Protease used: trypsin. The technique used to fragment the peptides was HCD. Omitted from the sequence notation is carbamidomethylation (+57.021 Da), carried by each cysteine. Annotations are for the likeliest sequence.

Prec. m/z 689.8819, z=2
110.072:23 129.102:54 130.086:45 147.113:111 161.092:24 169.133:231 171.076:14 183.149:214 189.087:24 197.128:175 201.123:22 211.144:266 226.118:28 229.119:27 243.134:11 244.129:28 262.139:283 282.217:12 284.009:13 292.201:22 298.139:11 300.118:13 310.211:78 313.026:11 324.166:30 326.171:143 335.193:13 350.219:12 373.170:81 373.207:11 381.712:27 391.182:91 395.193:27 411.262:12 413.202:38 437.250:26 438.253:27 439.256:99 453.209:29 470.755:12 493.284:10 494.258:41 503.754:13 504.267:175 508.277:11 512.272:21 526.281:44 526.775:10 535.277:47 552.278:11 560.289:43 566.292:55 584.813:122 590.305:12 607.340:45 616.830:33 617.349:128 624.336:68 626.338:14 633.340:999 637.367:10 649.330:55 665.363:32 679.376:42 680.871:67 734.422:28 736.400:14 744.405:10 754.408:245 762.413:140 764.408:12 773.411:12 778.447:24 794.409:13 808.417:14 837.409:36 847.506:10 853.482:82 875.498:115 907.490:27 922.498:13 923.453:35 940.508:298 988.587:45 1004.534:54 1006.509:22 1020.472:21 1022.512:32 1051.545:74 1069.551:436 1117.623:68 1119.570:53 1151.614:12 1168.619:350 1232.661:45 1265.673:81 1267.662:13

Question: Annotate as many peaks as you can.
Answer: immonium H = 110.07 | y1-H2O+ = 129.10 | y1-NH3+ = 130.09 | y1+ = 147.11 | internal PV-CO = 169.13 | a2+ = 183.15 | internal PV = 197.13 | internal VE-CO = 201.12 | b2+ = 211.14 | internal VE = 229.12 | internal LE = 243.13 | y2-H2O+ = 244.13 | y2+ = 262.14 | a3+ = 282.22 | b3-H2O+ = 292.20 | b3+ = 310.21 | internal SVH = 324.17 | internal PVE = 326.17 | internal VHI = 350.22 | y3-H2O+ = 373.17 | b7++ = 381.71 | y3+ = 391.18 | a4+ = 411.26 | internal PVES = 413.20 | internal SVHI = 437.25 | b8++ = 438.25 | b4+ = 439.26 | internal ESVH = 453.21 | y8++ = 470.76 | y4+ = 504.27 | b5-H2O+ = 508.28 | internal PVESV = 512.27 | y9++ = 535.28 | y10++ = 584.81 | b6-H2O+ = 607.34 | b11++ = 616.83 | y5+ = 617.35 | y11-H2O++ = 624.34 | y11++ = 633.34 | internal PVESVH = 649.33 | precursor-H2O++ = 680.87 | a7+ = 734.42 | y6-H2O+ = 736.40 | b7-H2O+ = 744.41 | y6+ = 754.41 | b7+ = 762.41 | a8+ = 847.51 | y7+ = 853.48 | b8+ = 875.50 | y8-H2O+ = 922.50 | y8+ = 940.51 | b9+ = 988.59 | y9-H2O+ = 1051.55 | y9+ = 1069.55 | b10+ = 1117.62 | y10+ = 1168.62 | b11+ = 1232.66 | y11+ = 1265.67

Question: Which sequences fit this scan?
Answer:
1. LPVESVHILEDK (0.99)

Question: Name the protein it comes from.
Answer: Mitotic checkpoint serine/threonine-protein kinase BUB1 (BUB1, O43683), residues 614 to 625.

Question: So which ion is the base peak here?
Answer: m/z: 633.340 | Ion: y11++ | Description: the last 11 residues (PVESVHILEDK), charge 2+

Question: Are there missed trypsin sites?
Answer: None present.